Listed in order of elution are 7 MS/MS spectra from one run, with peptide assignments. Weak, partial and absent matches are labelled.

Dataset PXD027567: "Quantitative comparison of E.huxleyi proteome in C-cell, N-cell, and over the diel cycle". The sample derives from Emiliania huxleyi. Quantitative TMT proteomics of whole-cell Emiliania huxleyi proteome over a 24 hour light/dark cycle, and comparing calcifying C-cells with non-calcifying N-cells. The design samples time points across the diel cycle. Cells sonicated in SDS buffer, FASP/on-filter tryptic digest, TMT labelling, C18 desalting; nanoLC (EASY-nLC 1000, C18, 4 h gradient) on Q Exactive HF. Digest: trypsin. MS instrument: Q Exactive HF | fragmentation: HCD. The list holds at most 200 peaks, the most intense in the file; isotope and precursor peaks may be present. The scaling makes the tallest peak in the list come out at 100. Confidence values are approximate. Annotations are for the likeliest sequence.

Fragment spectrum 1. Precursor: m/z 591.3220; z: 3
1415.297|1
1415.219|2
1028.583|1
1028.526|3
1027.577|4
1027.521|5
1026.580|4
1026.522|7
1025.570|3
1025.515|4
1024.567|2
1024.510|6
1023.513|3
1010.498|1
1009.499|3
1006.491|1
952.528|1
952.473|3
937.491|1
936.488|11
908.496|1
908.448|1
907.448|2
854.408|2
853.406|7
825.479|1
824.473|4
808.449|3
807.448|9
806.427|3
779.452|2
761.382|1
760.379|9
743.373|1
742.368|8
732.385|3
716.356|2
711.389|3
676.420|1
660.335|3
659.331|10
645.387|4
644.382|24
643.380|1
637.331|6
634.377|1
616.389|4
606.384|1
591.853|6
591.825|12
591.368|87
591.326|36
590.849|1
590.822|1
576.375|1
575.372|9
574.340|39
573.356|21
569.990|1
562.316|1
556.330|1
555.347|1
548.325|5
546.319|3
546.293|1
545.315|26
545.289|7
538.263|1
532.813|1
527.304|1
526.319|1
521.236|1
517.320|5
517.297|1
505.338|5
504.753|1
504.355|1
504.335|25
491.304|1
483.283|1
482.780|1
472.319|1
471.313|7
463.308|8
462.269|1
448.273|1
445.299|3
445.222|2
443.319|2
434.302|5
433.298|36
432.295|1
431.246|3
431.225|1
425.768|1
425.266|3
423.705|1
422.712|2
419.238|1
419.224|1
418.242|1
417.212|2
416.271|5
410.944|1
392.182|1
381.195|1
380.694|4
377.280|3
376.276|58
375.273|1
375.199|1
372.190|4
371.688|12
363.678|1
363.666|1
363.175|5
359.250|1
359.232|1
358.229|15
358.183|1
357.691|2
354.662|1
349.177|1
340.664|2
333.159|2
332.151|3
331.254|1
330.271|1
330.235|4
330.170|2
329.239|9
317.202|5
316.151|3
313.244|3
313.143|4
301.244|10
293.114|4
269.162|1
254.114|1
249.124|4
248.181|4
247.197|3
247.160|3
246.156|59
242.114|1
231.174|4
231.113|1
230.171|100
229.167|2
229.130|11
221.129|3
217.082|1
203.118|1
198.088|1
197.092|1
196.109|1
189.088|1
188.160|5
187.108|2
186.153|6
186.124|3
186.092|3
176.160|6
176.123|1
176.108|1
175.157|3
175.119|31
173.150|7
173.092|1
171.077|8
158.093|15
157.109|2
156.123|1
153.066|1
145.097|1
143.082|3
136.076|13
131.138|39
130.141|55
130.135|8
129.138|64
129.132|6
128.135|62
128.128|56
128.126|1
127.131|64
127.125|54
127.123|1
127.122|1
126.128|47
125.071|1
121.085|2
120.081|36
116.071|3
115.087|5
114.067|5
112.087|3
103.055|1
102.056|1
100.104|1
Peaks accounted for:
230.171	tag ion
129.138	reporter
127.131	reporter
128.135	reporter
376.276	y1
128.128	reporter
130.141	reporter
127.125	reporter
126.128	reporter
131.138	reporter
433.298	y2
120.081	immonium F
504.335	y3
659.331	b4
760.379	b5
575.372	y4
130.135	reporter
742.368	b5-H2O
545.289	b3
129.132	reporter
434.302	y2 M+1
505.338	y3 M+1
416.271	y2-NH3
317.202	b1
231.174	tag ion M+1
377.280	y1 M+1
660.335	b4 M+1
732.385	a5
431.246	b2
121.085	immonium F M+1
907.448	b6
676.420	y5
576.375	y4 M+1
517.297	a3
127.122	reporter
128.126	reporter
761.382	b5 M+1
743.373	b5-H2O M+1
546.293	b3 M+1
359.250	y1-NH3
908.448	b6 M+1
127.123	reporter
Rank 1: [+229.1629]-SNNNTFTSTAAGK[+229.1629] isolated at M+1
Estimated probability: 0.99
Explained intensity: 51%
Backbone bonds with an ion: 11 of 12
Order taken from the database: T7-S8

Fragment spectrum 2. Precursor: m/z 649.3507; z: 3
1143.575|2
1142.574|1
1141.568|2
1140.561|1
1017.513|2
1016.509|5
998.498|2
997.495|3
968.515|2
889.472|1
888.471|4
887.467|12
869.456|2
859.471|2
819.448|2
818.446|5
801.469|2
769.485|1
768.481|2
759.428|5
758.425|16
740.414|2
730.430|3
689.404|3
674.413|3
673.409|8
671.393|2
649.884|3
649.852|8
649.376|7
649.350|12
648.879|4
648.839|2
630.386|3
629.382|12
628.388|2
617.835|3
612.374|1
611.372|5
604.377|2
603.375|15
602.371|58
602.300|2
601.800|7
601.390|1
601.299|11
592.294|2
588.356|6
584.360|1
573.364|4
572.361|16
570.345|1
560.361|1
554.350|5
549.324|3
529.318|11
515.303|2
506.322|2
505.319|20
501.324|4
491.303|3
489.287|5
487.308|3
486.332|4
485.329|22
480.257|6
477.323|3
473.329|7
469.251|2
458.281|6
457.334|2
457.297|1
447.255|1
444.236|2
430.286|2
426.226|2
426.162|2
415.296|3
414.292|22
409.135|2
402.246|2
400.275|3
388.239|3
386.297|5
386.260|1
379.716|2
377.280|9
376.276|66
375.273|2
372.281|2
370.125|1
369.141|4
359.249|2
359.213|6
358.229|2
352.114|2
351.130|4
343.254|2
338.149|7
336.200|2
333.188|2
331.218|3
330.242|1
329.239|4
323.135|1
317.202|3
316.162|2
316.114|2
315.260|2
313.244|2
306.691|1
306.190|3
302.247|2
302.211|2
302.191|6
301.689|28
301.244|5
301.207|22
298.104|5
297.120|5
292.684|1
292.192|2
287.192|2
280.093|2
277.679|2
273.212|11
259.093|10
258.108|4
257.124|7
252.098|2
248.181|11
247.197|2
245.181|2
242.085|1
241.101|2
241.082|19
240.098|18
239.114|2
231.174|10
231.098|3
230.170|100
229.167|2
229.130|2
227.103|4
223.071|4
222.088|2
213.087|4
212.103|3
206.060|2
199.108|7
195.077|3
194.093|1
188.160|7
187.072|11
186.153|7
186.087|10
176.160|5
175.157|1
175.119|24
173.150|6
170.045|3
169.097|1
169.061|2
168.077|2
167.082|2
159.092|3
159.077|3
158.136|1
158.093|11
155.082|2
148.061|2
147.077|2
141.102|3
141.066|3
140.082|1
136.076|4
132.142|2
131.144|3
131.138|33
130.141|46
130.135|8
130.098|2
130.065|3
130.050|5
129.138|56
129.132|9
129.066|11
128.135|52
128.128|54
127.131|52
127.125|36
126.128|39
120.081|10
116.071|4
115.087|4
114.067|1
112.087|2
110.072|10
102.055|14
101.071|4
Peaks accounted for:
230.170	tag ion
376.276	y1
602.371	y3
129.138	reporter
128.128	reporter
128.135	reporter
127.131	reporter
130.141	reporter
126.128	reporter
127.125	reporter
131.138	reporter
301.689	y3²⁺
485.329	b3
301.207	b1
414.292	b2
505.319	y2
572.361	b4
758.425	b6
603.375	y3 M+1
102.055	immonium E
629.382	b5
887.467	b7
273.212	a1
231.174	tag ion M+1
377.280	y1 M+1
129.132	reporter
673.409	y4
130.135	reporter
257.124	internal QGA
302.191	y3²⁺ M+1
1016.509	b8
611.372	b5-H2O
554.350	b4-H2O
298.104	internal GEE-H2O
386.297	a2
759.428	b6 M+1
486.332	b3 M+1
573.364	b4 M+1
888.471	b7 M+1
101.071	immonium Q
487.308	y2-H2O
730.430	a6
415.296	b2 M+1
630.386	b5 M+1
674.413	y4 M+1
131.144	reporter
801.469	y6
506.322	y2 M+1
1017.513	b8 M+1
869.456	b7-H2O
740.414	b6-H2O
316.114	internal GEE
359.249	y1-NH3
132.142	reporter M+1
859.471	a7
457.334	a3
604.377	y3 M+2
584.360	y3-H2O
612.374	b5-H2O M+1
292.684	y3-H2O²⁺
601.390	a5
889.472	b7 M+2
Rank 1: [+229.1629]-AIASGEEEQGAAPEK[+229.1629] isolated at M+1
Estimated probability: 0.99
Explained intensity: 64%
Backbone bonds with an ion: 13 of 14
Order taken from the database: G10-A11

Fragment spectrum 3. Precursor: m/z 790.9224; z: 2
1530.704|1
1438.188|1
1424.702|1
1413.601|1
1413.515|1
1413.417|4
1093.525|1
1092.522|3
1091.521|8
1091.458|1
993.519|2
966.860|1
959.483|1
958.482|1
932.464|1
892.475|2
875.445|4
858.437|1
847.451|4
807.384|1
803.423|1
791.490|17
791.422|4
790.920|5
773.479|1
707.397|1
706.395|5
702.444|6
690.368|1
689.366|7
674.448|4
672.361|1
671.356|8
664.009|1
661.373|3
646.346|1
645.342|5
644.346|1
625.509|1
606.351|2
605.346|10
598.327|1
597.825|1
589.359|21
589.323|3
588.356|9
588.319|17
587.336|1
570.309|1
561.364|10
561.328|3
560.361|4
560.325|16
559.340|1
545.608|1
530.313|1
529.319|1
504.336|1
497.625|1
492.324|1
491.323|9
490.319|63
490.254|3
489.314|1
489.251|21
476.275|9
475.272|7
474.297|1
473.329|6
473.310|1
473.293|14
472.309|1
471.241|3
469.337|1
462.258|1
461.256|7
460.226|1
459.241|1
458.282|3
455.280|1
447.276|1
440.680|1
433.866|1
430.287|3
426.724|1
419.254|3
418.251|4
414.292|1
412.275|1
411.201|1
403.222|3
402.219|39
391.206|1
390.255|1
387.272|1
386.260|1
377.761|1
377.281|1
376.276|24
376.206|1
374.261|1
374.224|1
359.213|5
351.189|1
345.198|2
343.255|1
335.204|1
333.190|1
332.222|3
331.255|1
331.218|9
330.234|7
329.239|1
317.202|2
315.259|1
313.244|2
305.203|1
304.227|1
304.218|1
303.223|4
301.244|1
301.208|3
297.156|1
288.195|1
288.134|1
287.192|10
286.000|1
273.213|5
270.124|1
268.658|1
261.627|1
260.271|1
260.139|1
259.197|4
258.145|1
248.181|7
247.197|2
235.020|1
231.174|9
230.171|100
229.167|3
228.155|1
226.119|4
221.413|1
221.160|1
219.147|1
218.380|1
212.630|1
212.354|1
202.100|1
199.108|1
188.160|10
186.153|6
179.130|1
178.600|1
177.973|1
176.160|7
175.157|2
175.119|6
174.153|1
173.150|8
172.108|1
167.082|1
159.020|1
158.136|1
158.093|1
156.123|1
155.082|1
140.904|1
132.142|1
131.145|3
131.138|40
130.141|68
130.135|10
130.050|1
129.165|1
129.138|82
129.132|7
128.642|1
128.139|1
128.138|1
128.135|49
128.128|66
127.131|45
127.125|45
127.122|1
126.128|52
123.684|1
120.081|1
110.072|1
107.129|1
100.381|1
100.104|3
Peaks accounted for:
230.171	tag ion
129.138	reporter
130.141	reporter
128.128	reporter
490.319	y2
126.128	reporter
128.135	reporter
127.131	reporter
127.125	reporter
131.138	reporter
402.219	b2
376.276	y1
489.251	b3
588.319	b4
560.325	a4
473.293	y2-NH3
287.192	b1
130.135	reporter
605.346	y3
491.323	y2 M+1
231.174	tag ion M+1
1091.521	b8
671.356	b5-H2O
129.132	reporter
689.366	b5
461.256	a3
706.395	y4
790.920	precursor²⁺
791.422	precursor²⁺ M+1
847.451	a6
875.445	b6
259.197	a1
471.241	b3-H2O
1092.522	b8 M+1
490.254	b3 M+1
131.145	reporter
403.222	b2 M+1
589.323	b4 M+1
561.328	a4 M+1
661.373	a5
892.475	y5
993.519	y6
606.351	y3 M+1
672.361	b5-H2O M+1
958.482	b7-H2O
474.297	y2-NH3 M+1
492.324	y2 M+2
959.483	b7-H2O M+1
132.142	reporter M+1
690.368	b5 M+1
472.309	y2-H2O
128.138	reporter
707.397	y4 M+1
374.224	a2
1093.525	b8 M+2
127.122	reporter
377.281	y1 M+1
128.139	reporter
587.336	y3-H2O
260.139	internal TW-CO
462.258	a3 M+1
288.195	b1 M+1
270.124	internal TW-H2O
570.309	b4-H2O
288.134	internal TW
Rank 1: [+229.1629]-GDSVTWTN[+0.9840]NK[+229.1629]
Estimated probability: 0.99
Explained intensity: 76%
Backbone bonds with an ion: 9 of 9
Order taken from the database: none

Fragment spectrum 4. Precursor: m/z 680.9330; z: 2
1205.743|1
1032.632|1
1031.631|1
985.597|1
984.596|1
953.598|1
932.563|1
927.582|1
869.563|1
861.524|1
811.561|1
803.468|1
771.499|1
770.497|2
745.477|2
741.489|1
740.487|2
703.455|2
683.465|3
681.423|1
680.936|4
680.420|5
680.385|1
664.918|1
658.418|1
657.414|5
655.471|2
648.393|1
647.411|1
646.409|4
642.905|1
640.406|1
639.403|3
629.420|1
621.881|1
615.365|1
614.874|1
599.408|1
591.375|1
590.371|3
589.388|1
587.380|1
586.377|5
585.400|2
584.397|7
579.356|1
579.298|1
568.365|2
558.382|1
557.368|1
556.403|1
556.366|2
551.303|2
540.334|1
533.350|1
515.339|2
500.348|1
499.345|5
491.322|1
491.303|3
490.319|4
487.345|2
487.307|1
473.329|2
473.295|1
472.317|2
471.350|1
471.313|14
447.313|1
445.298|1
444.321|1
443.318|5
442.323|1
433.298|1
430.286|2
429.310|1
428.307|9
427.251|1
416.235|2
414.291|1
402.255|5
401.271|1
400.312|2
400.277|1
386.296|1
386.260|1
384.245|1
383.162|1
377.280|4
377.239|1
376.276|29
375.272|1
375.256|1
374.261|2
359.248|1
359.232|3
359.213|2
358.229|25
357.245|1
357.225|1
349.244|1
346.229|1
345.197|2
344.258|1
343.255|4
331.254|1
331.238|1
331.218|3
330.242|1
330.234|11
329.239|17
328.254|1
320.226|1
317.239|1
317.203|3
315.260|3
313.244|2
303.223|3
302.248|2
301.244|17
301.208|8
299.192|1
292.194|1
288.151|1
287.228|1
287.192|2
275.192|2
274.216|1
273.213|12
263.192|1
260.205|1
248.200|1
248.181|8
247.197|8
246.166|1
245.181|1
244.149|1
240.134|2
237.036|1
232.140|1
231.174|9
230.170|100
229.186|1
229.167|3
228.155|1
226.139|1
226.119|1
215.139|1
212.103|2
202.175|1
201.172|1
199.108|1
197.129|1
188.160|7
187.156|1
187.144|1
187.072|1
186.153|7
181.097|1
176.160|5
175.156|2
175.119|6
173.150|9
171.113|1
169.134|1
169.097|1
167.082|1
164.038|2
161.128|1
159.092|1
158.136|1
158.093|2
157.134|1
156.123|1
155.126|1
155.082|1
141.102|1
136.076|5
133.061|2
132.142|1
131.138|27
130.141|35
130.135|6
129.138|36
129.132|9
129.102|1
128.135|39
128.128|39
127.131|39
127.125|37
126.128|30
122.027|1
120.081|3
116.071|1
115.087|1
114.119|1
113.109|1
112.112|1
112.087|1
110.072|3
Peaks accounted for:
230.170	tag ion
128.128	reporter
127.131	reporter
128.135	reporter
127.125	reporter
129.138	reporter
130.141	reporter
126.128	reporter
376.276	y1
131.138	reporter
301.244	a1
329.239	b1
129.132	reporter
231.174	tag ion M+1
428.307	b2
130.135	reporter
499.345	b3
586.377	b4
657.414	b5
377.280	y1 M+1
491.303	y2
639.403	b5-H2O
590.371	y3
770.497	b6
400.312	a2
703.455	y4
302.248	a1 M+1
568.365	b4-H2O
500.348	b3 M+1
932.563	y7
861.524	y6
1031.631	y8
330.242	b1 M+1
587.380	b4 M+1
359.248	y1-NH3
429.310	b2 M+1
132.142	reporter M+1
658.418	b5 M+1
591.375	y3 M+1
984.596	b8
1032.632	y8 M+1
473.295	y2-H2O
629.420	a5
640.406	b5-H2O M+1
558.382	a4
471.350	a3
869.563	b7
771.499	b6 M+1
985.597	b8 M+1
Rank 1: [+229.1629]-VVASAIVDK[+229.1629] isolated at M+1
Estimated probability: 0.90
Explained intensity: 63%
Backbone bonds with an ion: 8 of 8
Order taken from the database: none

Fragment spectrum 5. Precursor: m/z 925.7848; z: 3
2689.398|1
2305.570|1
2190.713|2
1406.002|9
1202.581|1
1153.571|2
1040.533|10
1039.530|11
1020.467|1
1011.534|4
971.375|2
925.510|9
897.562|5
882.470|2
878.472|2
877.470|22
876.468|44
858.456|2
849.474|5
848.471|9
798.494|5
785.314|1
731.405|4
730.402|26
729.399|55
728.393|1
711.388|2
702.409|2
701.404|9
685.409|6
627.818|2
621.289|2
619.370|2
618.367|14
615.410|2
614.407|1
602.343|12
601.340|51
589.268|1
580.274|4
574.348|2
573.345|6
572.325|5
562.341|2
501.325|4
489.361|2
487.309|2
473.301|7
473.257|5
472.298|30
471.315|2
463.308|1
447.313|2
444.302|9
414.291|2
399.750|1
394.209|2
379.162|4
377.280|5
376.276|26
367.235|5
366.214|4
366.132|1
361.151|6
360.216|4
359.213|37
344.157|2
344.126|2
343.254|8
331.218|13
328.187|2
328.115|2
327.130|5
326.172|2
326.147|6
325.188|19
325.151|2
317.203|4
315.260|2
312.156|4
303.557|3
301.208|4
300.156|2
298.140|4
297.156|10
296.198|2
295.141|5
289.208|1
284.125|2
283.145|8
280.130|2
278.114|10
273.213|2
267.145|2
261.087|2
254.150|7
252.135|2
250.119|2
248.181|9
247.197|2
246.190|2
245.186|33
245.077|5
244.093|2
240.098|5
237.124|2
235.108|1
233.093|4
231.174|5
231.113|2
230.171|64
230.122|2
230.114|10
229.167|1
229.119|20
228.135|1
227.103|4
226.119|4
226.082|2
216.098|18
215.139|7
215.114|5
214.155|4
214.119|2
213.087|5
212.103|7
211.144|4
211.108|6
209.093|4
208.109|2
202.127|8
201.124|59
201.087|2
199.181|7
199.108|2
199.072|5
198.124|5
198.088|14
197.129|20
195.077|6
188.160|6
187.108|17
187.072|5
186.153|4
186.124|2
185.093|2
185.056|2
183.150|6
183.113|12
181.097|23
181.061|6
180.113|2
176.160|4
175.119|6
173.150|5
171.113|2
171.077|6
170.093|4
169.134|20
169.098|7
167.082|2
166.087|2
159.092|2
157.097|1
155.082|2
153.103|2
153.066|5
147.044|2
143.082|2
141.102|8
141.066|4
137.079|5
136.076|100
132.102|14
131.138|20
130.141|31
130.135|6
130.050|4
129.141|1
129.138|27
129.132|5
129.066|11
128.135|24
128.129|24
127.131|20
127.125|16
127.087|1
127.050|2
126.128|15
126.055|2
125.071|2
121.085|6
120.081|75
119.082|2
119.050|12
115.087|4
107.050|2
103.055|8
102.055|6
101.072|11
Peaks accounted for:
136.076	immonium Y
120.081	immonium F
230.171	tag ion
729.399	b4
601.340	b3
876.468	b5
359.213	b1
245.186	y2
130.141	reporter
472.298	b2
129.138	reporter
730.402	b4 M+1
128.135	reporter
128.129	reporter
877.470	b5 M+1
131.138	reporter
127.131	reporter
127.125	reporter
126.128	reporter
132.102	y1
331.218	a1
602.343	b3 M+1
101.072	immonium Q
1039.530	b6
1040.533	b6 M+1
444.302	a2
848.471	a5
701.404	a4
473.301	b2 M+1
121.085	immonium F M+1
326.147	internal NTQ-H2O
102.055	immonium E
130.135	reporter
573.345	a3
361.151	internal YNT-H2O
231.174	tag ion M+1
137.079	immonium Y M+1
849.474	a5 M+1
129.132	reporter
731.405	b4 M+2
360.216	b1 M+1
1011.534	a6
379.162	internal YNT
300.156	internal ADL
246.190	y2 M+1
858.456	b5-H2O
1153.571	b7
344.157	internal NTQ
878.472	b5 M+2
702.409	a4 M+1
711.388	b4-H2O
574.348	a3 M+1
129.141	reporter
Rank 1: [+229.1629]-EIEQFYNTQIEEM[+15.9949]PMNVADLI isolated at M+3
Estimated probability: 0.35
Lower-ranked matches: [+229.1629]-EIEQFYNTQIEEMPM[+15.9949]NVADLI isolated at M+3, probability 0.20; [+229.1629]-EIEQFYNTQIEEM[+15.9949]PMN[+0.9840]VADLI isolated at M+2, probability 0.05

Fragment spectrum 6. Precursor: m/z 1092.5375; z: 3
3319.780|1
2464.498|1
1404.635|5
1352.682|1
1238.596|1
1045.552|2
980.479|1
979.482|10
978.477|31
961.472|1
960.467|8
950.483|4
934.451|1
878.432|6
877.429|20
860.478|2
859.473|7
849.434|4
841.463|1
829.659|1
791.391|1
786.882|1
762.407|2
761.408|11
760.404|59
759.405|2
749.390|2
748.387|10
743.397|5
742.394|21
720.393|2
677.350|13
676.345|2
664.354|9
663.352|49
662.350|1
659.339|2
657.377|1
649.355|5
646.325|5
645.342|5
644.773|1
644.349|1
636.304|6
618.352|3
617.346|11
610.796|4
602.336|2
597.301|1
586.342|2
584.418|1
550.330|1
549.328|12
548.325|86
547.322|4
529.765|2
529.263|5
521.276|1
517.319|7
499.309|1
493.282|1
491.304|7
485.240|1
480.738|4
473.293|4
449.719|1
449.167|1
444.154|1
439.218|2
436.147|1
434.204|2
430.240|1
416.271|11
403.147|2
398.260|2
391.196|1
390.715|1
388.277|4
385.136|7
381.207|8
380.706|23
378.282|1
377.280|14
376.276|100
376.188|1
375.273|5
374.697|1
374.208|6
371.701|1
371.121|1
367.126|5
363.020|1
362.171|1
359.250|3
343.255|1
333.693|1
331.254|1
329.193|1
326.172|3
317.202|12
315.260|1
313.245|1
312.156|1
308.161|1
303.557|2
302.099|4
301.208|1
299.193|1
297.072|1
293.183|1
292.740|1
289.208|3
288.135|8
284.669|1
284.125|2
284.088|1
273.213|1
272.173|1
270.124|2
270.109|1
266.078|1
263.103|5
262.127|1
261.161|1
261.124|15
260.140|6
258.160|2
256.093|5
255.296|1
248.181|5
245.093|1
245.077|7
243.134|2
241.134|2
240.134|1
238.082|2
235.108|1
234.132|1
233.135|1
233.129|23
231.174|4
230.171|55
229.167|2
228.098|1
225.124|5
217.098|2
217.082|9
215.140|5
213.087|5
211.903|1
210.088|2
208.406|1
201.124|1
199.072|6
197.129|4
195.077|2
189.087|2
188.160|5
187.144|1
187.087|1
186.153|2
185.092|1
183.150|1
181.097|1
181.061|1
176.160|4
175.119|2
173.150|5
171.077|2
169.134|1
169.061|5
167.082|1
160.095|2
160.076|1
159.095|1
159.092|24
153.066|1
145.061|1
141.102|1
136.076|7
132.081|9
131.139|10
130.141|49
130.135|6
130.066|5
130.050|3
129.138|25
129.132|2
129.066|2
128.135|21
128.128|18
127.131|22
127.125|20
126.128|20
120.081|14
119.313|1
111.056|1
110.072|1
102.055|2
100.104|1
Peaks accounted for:
376.276	y1
548.325	y3
760.404	y5
230.171	tag ion
130.141	reporter
663.352	y4
978.477	b7
129.138	reporter
159.092	immonium W
380.706	y5²⁺
233.129	internal PY-CO
127.131	reporter
742.394	y5-H2O
128.135	reporter
877.429	b6
126.128	reporter
127.125	reporter
128.128	reporter
261.124	internal PY
120.081	immonium F
377.280	y1 M+1
677.350	b4
317.202	b1
549.328	y3 M+1
761.408	y5 M+1
416.271	b2
979.482	b7 M+1
131.139	reporter
748.387	b5
664.354	y4 M+1
217.082	internal SE
381.207	y5²⁺ M+1
288.135	internal TW
960.467	b7-H2O
491.304	y2
859.473	y6
517.319	b3
385.136	internal PN[+0.9840]GD
245.077	internal DE
136.076	immonium Y
130.135	reporter
878.432	b6 M+1
199.072	internal SE-H2O
374.208	internal PYL
636.304	internal PYLFD
260.140	internal TW-CO
213.087	internal PN[+0.9840]
649.355	a4
263.103	internal FD
225.124	internal EL-H2O
743.397	y5-H2O M+1
645.342	y4-H2O
215.140	internal LT
646.325	y4-NH3
849.434	a6
388.277	a2
950.483	a7
197.129	internal VP
473.293	y2-H2O
231.174	tag ion M+1
302.099	internal DEG
359.250	y1-NH3
289.208	a1
270.124	internal TW-H2O
403.147	internal EGSE
749.390	b5 M+1
129.132	reporter
102.055	immonium E
1045.552	y7
243.134	internal EL
720.393	a5
398.260	b2-H2O
860.478	y6 M+1
659.339	b4-H2O
160.095	immonium W M+1
189.087	internal SE-CO
762.407	y5 M+2
234.132	internal PY-CO M+1
312.156	internal VPN[+0.9840]
1238.596	b9
961.472	b7-H2O M+1
362.171	internal TPY
550.330	y3 M+2
262.127	internal PY M+1
235.108	internal FD-CO
284.088	internal DEG-H2O
201.124	internal VT
270.109	internal PN[+0.9840]G
430.240	y6²⁺
499.309	b3-H2O
185.092	internal PN[+0.9840]-CO
187.144	internal LT-CO
376.188	internal LFD
449.167	internal FDEG
169.134	internal VP-CO
980.479	b7 M+2
521.276	internal PYLF
145.061	internal GS
371.701	y5-H2O²⁺
841.463	y6-H2O
261.161	internal LF
378.282	y1 M+2
Rank 1: [+229.1629]-SVTC[+57.0215]AETPYLFDEGSELTWVPN[+0.9840]GDK[+229.1629] isolated at M+1
Estimated probability: 0.90
Explained intensity: 84%
Backbone bonds with an ion: 15 of 24
Order taken from the database: P8-Y9, L10-T18

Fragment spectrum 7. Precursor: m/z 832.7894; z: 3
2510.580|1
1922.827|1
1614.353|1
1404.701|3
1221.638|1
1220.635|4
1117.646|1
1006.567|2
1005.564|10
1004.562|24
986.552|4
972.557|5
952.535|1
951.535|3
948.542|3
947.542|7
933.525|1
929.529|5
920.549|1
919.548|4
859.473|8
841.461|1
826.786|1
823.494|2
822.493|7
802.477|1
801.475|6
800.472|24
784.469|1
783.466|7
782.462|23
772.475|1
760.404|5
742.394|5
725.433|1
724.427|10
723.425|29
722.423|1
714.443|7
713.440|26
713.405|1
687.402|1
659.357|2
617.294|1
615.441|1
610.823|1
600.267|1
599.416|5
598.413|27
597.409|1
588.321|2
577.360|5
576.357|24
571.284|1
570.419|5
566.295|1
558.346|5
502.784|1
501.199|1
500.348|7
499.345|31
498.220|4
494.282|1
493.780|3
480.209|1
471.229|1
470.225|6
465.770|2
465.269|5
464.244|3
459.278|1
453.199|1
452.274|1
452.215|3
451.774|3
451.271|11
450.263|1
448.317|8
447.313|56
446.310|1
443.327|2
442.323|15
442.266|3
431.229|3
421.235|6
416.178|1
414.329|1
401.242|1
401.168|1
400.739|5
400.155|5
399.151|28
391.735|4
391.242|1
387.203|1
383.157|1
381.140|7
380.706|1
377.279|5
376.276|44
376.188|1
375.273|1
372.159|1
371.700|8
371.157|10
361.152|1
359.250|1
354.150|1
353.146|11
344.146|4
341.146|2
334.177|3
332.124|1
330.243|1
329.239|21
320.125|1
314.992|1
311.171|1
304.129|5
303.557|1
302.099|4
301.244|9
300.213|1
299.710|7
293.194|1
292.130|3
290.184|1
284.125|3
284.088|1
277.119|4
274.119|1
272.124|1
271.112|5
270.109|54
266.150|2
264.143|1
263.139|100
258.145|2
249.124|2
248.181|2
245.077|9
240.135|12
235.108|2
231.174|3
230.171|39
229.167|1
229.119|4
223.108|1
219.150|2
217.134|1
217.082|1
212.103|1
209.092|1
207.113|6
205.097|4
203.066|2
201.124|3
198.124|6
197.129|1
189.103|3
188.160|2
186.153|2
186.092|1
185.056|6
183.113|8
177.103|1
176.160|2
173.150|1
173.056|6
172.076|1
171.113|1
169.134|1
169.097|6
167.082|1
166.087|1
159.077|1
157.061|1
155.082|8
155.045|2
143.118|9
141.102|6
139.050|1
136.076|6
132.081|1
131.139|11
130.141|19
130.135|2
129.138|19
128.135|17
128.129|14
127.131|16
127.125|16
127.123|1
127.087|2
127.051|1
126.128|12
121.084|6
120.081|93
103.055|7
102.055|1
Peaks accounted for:
120.081	immonium F
447.313	y2
270.109	internal PGD
376.276	y1
230.171	tag ion
499.345	b3
723.425	y4
399.151	internal PGDE
598.413	b4
713.440	b5
800.472	b6
1004.562	b8
576.357	y3
782.462	b6-H2O
329.239	b1
129.138	reporter
130.141	reporter
128.135	reporter
127.125	reporter
127.131	reporter
442.323	b2
128.129	reporter
240.135	internal GLS-H2O
126.128	reporter
131.139	reporter
1005.564	b8 M+1
724.427	y4 M+1
245.077	internal DE
143.118	internal LG-CO
301.244	a1
155.082	internal PG
183.113	internal LS-H2O
448.317	y2 M+1
500.348	b3 M+1
714.443	b5 M+1
822.493	y5
783.466	b6-H2O M+1
947.542	b7
121.084	immonium F M+1
207.113	internal SF-CO
169.097	internal AP
801.475	b6 M+1
173.056	internal GD
185.056	internal DS-H2O
141.102	internal AP-CO
929.529	b7-H2O
599.416	b4 M+1
558.346	y3-H2O
377.279	y1 M+1
271.112	internal PGD M+1
577.360	y3 M+1
400.155	internal PGDE M+1
570.419	a4
205.097	internal FG
302.099	internal GDE
498.220	internal PGDEV
277.119	internal FE
919.548	a7
229.119	internal EV
1220.635	y9
344.146	internal DEV
986.552	b8-H2O
201.124	internal LS
231.174	tag ion M+1
292.130	internal SFG
948.542	b7 M+1
951.535	y6
127.087	internal PG-CO
443.327	b2 M+1
341.146	internal APGD
130.135	reporter
203.066	internal DS
249.124	internal FE-CO
823.494	y5 M+1
1006.567	b8 M+2
258.145	internal GLS
235.108	internal SF
171.113	internal LG
330.243	b1 M+1
610.823	y9²⁺
1221.638	y9 M+1
952.535	y6 M+1
933.525	y6-H2O
784.469	b6-H2O M+2
401.168	internal GDEV
414.329	a2
177.103	internal FG-CO
159.077	internal SA
359.250	y1-NH3
217.082	internal DE-CO
920.549	a7 M+1
127.123	reporter
1117.646	b9
725.433	y4 M+2
284.088	internal GDE-H2O
772.475	a6
376.188	internal EVF
826.786	precursor-NH3³⁺
272.124	internal GVD
274.119	internal SFG-H2O
802.477	b6 M+2
102.055	immonium E
Rank 1: [+229.1629]-VLGVDSFGLSAPGDEVFEAK[+229.1629] isolated at M+1
Estimated probability: 0.99
Explained intensity: 75%
Backbone bonds with an ion: 16 of 19
Order taken from the database: S10-A11, P12-D14